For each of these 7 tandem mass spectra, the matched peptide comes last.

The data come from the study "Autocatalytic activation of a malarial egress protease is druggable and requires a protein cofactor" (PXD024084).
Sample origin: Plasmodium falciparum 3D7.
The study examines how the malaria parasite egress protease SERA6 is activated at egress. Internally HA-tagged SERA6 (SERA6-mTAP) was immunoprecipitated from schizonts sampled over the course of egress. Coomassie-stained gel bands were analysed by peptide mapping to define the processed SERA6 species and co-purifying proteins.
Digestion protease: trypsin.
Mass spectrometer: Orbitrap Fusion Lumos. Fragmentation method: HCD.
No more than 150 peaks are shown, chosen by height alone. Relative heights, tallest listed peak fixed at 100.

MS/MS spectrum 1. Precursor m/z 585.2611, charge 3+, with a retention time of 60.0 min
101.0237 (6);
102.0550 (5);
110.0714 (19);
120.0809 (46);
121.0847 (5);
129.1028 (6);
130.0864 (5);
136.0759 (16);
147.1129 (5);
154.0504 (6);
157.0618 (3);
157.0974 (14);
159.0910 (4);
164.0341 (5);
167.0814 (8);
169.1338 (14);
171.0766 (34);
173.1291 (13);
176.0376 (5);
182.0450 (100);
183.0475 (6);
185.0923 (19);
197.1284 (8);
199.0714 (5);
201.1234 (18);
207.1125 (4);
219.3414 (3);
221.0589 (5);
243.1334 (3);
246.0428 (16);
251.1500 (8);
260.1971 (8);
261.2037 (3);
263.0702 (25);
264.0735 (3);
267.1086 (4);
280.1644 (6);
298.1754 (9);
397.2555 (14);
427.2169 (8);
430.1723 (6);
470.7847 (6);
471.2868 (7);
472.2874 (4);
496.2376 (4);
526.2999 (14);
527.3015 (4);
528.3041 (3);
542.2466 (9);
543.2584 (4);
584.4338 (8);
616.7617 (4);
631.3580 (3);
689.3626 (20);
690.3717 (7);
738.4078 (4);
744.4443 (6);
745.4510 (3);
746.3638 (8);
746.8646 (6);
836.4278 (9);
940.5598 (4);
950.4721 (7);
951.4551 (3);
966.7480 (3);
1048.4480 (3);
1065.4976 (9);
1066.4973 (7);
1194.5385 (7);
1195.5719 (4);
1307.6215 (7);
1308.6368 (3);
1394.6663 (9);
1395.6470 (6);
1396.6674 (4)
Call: DM[+15.9949]PSLEDNFYEHLK (prob. 99%)
Fragment matches: 102.0550 imm. E | 110.0714 imm. H | 120.0809 imm. F | 121.0847 imm. F iso1 | 129.1028 y1-H2O | 130.0864 y1-NH3 | 136.0759 imm. Y | 147.1129 y1 | 199.0714 b2-CH4SO | 260.1971 y2 | 263.0702 b2 | 264.0735 b2 iso1 | 280.1644 int PSL-H2O | 298.1754 int PSL | 397.2555 y3 | 427.2169 int PSLE | 430.1723 int YEH | 496.2376 b5-CH4SO | 526.2999 y4 | 527.3015 y4 iso1 | 528.3041 y4 iso2 | 542.2466 int PSLED | 543.2584 int YEHL | 689.3626 y5 | 690.3717 y5 iso1 | 746.3638 y12^2+ | 746.8646 y12^2+ iso1 | 836.4278 y6 | 950.4721 y7 | 1065.4976 y8 | 1066.4973 y8 iso1 | 1194.5385 y9 | 1307.6215 y10 | 1394.6663 y11

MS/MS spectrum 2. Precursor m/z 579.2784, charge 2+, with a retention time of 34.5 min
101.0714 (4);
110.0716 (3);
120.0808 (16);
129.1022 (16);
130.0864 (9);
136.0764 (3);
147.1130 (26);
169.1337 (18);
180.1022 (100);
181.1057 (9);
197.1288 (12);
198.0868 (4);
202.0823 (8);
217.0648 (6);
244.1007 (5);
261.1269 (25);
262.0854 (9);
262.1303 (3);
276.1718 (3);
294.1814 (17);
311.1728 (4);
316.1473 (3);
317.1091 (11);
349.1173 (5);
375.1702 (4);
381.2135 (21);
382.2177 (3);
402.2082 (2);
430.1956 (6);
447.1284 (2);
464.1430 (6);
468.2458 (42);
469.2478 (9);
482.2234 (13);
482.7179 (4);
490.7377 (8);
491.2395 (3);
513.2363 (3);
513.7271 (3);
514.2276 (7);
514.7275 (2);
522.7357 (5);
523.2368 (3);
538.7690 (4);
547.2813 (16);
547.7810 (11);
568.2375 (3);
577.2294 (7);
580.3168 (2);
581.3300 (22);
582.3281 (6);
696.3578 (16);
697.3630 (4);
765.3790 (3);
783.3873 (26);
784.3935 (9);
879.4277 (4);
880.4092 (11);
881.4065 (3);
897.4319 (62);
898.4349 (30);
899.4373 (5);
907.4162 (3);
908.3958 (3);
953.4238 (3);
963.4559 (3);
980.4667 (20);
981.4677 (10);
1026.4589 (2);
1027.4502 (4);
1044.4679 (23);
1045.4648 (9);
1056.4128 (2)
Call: IM[+15.9949]NSDISSFK (prob. 99%)
Fragment matches: 120.0808 imm. F | 129.1022 y1-H2O | 130.0864 y1-NH3 | 147.1130 y1 | 197.1288 b2-CH4SO | 202.0823 int NS | 261.1269 b2 | 262.0854 int M[+15.9949]N | 262.1303 b2 iso1 | 276.1718 y2-H2O | 294.1814 y2 | 311.1728 b3-CH4SO | 317.1091 int NSD | 349.1173 int M[+15.9949]NS | 375.1702 b3 | 381.2135 y3 | 382.2177 y3 iso1 | 430.1956 int NSDI | 464.1430 int M[+15.9949]NSD | 468.2458 y4 | 469.2478 y4 iso1 | 490.7377 y9-CH4SO^2+ | 491.2395 y9-CH4SO^2+ iso1 | 513.7271 y9-H2O^2+ | 514.2276 y9-NH3^2+ | 514.7275 y9-NH3^2+ iso1 | 522.7357 y9^2+ | 523.2368 y9^2+ iso1 | 547.2813 parent-CH4SO^2+ | 547.7810 parent-CH4SO^2+ iso1 | 577.2294 b5 | 581.3300 y5 | 582.3281 y5 iso1 | 696.3578 y6 | 697.3630 y6 iso1 | 765.3790 y7-H2O | 783.3873 y7 | 784.3935 y7 iso1 | 879.4277 y8-H2O | 880.4092 y8-NH3 | 881.4065 y8-NH3 iso1 | 897.4319 y8 | 898.4349 y8 iso1 | 899.4373 y8 iso2 | 980.4667 y9-CH4SO | 981.4677 y9-CH4SO iso1 | 1026.4589 y9-H2O | 1027.4502 y9-NH3 | 1044.4679 y9 | 1045.4648 y9 iso1

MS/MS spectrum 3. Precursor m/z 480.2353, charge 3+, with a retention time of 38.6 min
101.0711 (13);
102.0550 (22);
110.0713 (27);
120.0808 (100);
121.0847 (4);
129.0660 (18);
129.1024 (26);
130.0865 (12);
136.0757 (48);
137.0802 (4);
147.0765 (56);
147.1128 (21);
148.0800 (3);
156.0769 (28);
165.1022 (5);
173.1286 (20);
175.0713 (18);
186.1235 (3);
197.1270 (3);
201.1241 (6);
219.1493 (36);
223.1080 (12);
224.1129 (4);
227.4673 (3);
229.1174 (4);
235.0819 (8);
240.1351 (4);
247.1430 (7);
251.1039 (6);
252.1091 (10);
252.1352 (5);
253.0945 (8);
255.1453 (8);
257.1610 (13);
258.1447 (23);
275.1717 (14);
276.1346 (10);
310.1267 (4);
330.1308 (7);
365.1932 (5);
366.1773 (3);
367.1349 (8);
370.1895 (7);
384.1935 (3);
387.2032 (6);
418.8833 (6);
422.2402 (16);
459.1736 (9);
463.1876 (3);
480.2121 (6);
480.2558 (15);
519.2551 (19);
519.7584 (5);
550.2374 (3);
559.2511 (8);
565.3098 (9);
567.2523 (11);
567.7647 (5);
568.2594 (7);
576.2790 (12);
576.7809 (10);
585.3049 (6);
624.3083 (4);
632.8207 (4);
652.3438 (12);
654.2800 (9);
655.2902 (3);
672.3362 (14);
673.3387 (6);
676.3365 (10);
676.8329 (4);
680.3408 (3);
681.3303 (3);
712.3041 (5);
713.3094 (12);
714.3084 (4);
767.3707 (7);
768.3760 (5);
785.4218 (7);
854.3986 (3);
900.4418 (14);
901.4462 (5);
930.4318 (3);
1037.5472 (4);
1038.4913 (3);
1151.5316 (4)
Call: SSINHDISYFQK (prob. 99%)
Fragment matches: 101.0711 imm. Q | 110.0713 imm. H | 120.0808 imm. F | 121.0847 imm. F iso1 | 129.1024 y1-H2O | 130.0865 y1-NH3 | 136.0757 imm. Y | 137.0802 imm. Y iso1 | 147.0765 a2 | 147.1128 y1 | 148.0800 a2 iso1 | 173.1286 int SI-CO | 175.0713 b2 | 201.1241 int SI | 223.1080 int SY-CO | 224.1129 int NH-CO | 229.1174 int DI | 251.1039 int SY | 252.1091 int NH | 253.0945 int HD | 257.1610 y2-H2O | 258.1447 y2-NH3 | 275.1717 y2 | 276.1346 int FQ | 365.1932 int INH | 366.1773 int HDI | 367.1349 int NHD | 384.1935 b7^2+ | 422.2402 y3 | 519.2551 y8^2+ | 519.7584 y8^2+ iso1 | 567.7647 y9-NH3^2+ | 576.2790 y9^2+ | 576.7809 y9^2+ iso1 | 585.3049 y4 | 624.3083 y10-NH3^2+ | 632.8207 y10^2+ | 654.2800 b6 | 672.3362 y5 | 673.3387 y5 iso1 | 676.3365 y11^2+ | 676.8329 y11^2+ iso1 | 767.3707 b7 | 768.3760 b7 iso1 | 785.4218 y6 | 854.3986 b8 | 900.4418 y7 | 901.4462 y7 iso1

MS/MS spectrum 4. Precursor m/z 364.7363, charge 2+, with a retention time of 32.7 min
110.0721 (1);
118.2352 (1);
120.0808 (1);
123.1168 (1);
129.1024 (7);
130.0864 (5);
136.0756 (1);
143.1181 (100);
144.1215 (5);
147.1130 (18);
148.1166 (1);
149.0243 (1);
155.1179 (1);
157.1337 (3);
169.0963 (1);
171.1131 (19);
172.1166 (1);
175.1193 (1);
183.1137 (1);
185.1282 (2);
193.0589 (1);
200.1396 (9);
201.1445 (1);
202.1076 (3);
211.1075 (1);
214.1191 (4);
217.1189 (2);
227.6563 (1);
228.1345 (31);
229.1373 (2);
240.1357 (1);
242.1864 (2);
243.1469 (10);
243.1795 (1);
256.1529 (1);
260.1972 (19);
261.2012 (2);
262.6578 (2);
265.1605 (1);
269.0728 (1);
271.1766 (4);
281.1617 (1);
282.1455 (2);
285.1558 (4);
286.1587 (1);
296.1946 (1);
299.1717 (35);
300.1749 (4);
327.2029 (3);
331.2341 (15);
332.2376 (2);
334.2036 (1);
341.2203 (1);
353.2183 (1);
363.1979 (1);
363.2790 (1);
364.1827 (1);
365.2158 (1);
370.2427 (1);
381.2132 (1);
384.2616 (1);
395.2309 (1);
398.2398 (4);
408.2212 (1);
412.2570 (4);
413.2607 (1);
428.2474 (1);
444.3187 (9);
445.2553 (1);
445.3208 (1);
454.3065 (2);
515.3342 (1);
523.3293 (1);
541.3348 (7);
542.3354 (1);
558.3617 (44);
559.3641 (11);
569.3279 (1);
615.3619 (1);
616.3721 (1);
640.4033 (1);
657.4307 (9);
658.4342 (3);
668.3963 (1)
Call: AVNLAIK (prob. 99%)
Fragment matches: 129.1024 y1-H2O | 130.0864 y1-NH3 | 143.1181 a2 | 144.1215 a2 iso1 | 147.1130 y1 | 148.1166 y1 iso1 | 157.1337 int LA-CO | 171.1131 b2 | 172.1166 b2 iso1 | 185.1282 int LA | 200.1396 int NL-CO | 201.1445 int NL-CO iso1 | 214.1191 int VN | 228.1345 int NL | 229.1373 int NL iso1 | 242.1864 y2-H2O | 260.1972 y2 | 261.2012 y2 iso1 | 285.1558 b3 | 286.1587 b3 iso1 | 299.1717 int NLA | 300.1749 int NLA iso1 | 327.2029 int VNL | 331.2341 y3 | 332.2376 y3 iso1 | 370.2427 a4 | 381.2132 b4-NH3 | 398.2398 b4 | 412.2570 int NLAI | 413.2607 int NLAI iso1 | 444.3187 y4 | 445.3208 y4 iso1 | 541.3348 y5-NH3 | 542.3354 y5-NH3 iso1 | 558.3617 y5 | 559.3641 y5 iso1 | 640.4033 y6-NH3 | 657.4307 y6 | 658.4342 y6 iso1

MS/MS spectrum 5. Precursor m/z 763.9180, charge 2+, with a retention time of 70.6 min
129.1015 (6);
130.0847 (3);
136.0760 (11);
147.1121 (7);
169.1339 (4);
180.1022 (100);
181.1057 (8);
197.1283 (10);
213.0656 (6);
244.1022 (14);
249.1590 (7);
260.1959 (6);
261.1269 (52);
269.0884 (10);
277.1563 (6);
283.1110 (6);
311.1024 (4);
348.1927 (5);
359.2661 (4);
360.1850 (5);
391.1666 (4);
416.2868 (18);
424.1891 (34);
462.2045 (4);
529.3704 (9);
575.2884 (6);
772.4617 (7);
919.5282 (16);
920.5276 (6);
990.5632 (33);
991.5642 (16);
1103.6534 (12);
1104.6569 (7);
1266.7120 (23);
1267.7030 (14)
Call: LM[+15.9949]YIAFNEIGVLK (prob. 99%)
Fragment matches: 129.1015 y1-H2O | 130.0847 y1-NH3 | 136.0760 imm. Y | 147.1121 y1 | 197.1283 b2-CH4SO | 249.1590 int YI-CO | 260.1959 y2 | 261.1269 b2 | 277.1563 int YI | 348.1927 int YIA | 359.2661 y3 | 416.2868 y4 | 424.1891 b3 | 529.3704 y5 | 772.4617 y7 | 919.5282 y8 | 920.5276 y8 iso1 | 990.5632 y9 | 991.5642 y9 iso1 | 1103.6534 y10 | 1104.6569 y10 iso1 | 1266.7120 y11

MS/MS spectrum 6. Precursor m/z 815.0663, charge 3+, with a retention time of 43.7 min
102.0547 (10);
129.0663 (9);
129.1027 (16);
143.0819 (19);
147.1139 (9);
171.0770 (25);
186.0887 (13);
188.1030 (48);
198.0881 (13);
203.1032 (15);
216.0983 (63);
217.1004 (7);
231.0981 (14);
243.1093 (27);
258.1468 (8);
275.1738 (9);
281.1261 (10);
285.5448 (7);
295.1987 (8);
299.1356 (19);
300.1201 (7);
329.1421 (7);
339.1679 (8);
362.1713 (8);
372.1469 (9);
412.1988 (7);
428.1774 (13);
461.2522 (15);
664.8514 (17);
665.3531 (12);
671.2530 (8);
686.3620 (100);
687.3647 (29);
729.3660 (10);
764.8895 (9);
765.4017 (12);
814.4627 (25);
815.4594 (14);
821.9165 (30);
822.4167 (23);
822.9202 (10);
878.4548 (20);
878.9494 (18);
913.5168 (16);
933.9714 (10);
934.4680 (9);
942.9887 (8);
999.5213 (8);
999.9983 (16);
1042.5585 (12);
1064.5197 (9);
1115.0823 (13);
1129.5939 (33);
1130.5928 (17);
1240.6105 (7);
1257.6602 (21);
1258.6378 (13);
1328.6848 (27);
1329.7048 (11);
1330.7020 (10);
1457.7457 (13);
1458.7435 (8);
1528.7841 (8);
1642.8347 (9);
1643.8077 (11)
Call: NTTENQLNAEAQSEVKPQWQK (prob. 99%)
Fragment matches: 102.0547 imm. E | 129.1027 y1-H2O | 147.1139 y1 | 186.0887 int NA | 188.1030 a2 | 198.0881 b2-H2O | 203.1032 int TT | 216.0983 b2 | 217.1004 b2 iso1 | 231.0981 int TE | 243.1093 int NQ | 258.1468 y2-NH3 | 275.1738 y2 | 299.1356 b3-H2O | 300.1201 b3-NH3 | 412.1988 int PQW | 428.1774 b4-H2O | 461.2522 y3 | 664.8514 y11^2+ | 665.3531 y11^2+ iso1 | 671.2530 b6-NH3 | 686.3620 y5 | 687.3647 y5 iso1 | 729.3660 y12^2+ | 764.8895 y13^2+ | 821.9165 y14^2+ | 822.4167 y14^2+ iso1 | 822.9202 y14^2+ iso2 | 878.4548 y15^2+ | 878.9494 y15^2+ iso1 | 913.5168 y7 | 933.9714 y16-NH3^2+ | 934.4680 y16-NH3^2+ iso1 | 999.5213 y17^2+ | 1042.5585 y8 | 1129.5939 y9 | 1130.5928 y9 iso1 | 1240.6105 y10-NH3 | 1257.6602 y10 | 1328.6848 y11 | 1457.7457 y12 | 1458.7435 y12 iso1 | 1528.7841 y13 | 1642.8347 y14

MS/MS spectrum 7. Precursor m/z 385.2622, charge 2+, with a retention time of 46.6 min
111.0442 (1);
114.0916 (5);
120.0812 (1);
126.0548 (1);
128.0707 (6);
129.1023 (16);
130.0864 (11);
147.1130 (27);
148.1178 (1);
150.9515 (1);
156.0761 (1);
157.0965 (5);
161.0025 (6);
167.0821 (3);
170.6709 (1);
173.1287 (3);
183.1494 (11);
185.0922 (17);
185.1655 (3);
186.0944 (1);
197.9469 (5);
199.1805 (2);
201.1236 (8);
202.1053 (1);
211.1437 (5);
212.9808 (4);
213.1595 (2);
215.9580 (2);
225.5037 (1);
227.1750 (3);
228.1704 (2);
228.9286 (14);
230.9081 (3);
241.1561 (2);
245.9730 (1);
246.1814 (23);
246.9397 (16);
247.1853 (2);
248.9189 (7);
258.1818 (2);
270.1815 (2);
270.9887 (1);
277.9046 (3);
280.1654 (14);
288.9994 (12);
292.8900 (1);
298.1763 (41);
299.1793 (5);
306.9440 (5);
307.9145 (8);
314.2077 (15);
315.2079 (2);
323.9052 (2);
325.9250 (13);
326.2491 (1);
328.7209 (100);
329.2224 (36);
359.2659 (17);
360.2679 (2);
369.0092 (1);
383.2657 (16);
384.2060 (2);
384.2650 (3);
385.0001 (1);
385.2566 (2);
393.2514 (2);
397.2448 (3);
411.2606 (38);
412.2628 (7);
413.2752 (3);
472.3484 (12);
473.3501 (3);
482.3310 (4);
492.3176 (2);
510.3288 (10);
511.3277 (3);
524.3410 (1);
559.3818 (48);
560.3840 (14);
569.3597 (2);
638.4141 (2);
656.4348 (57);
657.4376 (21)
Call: LPSIIVK (prob. 99%)
Fragment matches: 129.1023 y1-H2O | 130.0864 y1-NH3 | 147.1130 y1 | 148.1178 y1 iso1 | 157.0965 int PS-CO | 167.0821 int PS-H2O | 173.1287 int SI-CO | 183.1494 a2 | 185.0922 int PS | 185.1655 int IV-CO | 186.0944 int PS iso1 | 199.1805 int II-CO | 201.1236 int SI | 211.1437 b2 | 213.1595 int IV | 227.1750 int II | 228.1704 y2-H2O | 246.1814 y2 | 247.1853 y2 iso1 | 270.1815 a3 | 280.1654 b3-H2O | 298.1763 b3 | 299.1793 b3 iso1 | 314.2077 int SII | 315.2079 int SII iso1 | 328.7209 y6^2+ | 329.2224 y6^2+ iso1 | 359.2659 y3 | 360.2679 y3 iso1 | 383.2657 a4 | 384.2650 a4 iso1 | 393.2514 b4-H2O | 411.2606 b4 | 412.2628 b4 iso1 | 413.2752 int SIIV | 472.3484 y4 | 473.3501 y4 iso1 | 510.3288 int PSIIV | 511.3277 int PSIIV iso1 | 524.3410 b5 | 559.3818 y5 | 560.3840 y5 iso1 | 656.4348 y6 | 657.4376 y6 iso1